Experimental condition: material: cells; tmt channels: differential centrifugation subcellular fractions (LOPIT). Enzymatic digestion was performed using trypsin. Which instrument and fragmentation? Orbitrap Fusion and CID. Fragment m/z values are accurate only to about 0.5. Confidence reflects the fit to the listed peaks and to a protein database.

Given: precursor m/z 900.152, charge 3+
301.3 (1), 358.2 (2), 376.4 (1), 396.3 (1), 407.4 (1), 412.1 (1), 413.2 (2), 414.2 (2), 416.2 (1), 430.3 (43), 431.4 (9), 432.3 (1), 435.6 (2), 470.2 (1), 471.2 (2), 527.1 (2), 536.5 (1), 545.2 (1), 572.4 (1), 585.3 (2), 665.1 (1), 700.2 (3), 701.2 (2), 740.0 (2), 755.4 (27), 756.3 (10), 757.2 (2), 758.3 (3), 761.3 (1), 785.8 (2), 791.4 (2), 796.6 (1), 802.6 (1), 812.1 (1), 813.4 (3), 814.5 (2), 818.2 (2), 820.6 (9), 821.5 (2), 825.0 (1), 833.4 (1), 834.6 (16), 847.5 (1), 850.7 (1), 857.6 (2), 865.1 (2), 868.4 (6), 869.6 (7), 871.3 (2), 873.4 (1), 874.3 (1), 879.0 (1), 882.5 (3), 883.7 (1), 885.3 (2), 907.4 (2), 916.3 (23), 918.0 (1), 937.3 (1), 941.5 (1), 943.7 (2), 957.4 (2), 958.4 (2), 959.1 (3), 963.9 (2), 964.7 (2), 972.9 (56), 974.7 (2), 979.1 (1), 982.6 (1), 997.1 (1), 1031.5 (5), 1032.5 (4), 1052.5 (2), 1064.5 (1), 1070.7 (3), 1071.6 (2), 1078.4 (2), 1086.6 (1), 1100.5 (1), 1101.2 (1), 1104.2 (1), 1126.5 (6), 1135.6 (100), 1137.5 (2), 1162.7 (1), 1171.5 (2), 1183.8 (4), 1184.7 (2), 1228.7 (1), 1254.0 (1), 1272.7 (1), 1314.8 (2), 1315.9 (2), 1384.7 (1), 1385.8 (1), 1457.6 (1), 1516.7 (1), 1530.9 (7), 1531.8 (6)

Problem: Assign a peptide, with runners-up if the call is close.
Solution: [+229.1629]-QLTQIGSLLMTDHYIPLDPASR, probability 0.99

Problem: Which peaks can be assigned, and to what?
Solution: 358.2 is b(1), 413.2 is y(4)-NH3, 430.3 is y(4), 431.4 is y(4) 13C, 755.4 is y(7), 756.3 is y(7) 13C, 758.3 is y(13)(2+), 813.4 is b(5), 814.5 is b(5) 13C, 834.6 is b(13)(2+), 868.4 is y(8), 916.3 is b(14)(2+), 972.9 is b(15)(2+), 1031.5 is y(9), 1032.5 is y(9) 13C, 1070.7 is b(8), 1071.6 is b(8) 13C, 1314.8 is b(10), 1315.9 is b(10) 13C, 1530.9 is b(12), 1531.8 is b(12) 13C

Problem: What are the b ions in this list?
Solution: b1, b5, b8, b10, b12, b13, b14 and b15.